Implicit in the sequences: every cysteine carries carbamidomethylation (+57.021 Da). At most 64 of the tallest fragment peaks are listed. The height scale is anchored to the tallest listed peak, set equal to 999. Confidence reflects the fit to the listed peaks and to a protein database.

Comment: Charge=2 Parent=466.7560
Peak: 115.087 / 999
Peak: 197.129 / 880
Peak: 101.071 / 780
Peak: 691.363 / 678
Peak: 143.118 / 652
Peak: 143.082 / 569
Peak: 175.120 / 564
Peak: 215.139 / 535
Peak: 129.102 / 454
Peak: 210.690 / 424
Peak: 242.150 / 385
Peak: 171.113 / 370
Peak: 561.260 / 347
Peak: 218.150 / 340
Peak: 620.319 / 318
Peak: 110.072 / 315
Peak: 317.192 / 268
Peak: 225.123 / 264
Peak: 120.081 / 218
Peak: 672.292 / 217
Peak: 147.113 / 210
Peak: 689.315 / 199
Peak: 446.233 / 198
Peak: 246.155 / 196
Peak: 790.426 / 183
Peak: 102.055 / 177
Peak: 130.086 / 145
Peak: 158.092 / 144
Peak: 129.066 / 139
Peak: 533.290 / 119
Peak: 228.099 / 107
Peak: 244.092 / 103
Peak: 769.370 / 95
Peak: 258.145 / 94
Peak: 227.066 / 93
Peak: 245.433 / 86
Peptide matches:
* AAVASSVEAK 99%
PTMs: none | Monoisotopic mass: 931.4975 Da | Matched intensity: 39% | Cleavages seen: 6 of 9 | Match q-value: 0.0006 | Residues whose order the peaks leave open: S6-E8
Assigned peaks:
| m/z | ion |
|---|---|
| 115.087 | a2 |
| 691.363 | y7 |
| 143.082 | b2 |
| 129.102 | y1-H2O |
| 242.150 | b3 |
| 218.150 | y2 |
| 620.319 | y6 |
| 147.113 | y1 |
| 790.426 | y8 |
| 102.055 | Imm-E |
| 130.086 | y1-NH3 |
| 533.290 | y5 |
| 258.145 | y5-H2O++ |

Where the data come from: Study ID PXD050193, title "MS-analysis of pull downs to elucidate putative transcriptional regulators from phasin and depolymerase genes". Sample origin: Cupriavidus necator H16. Recorded for this sample: strain: Re2058/pCB113 (derived from H16); material: promoter pull-down eluate from crude protein extract; medium: mineral salts medium with canola oil and urea; treatment: promoter DNA pull-down. Digestion: trypsin. The experiment used Q Exactive HF as its mass spectrometer. Peaks come from MaxQuant's processed lists, in which most multiply charged fragments are given as 1+.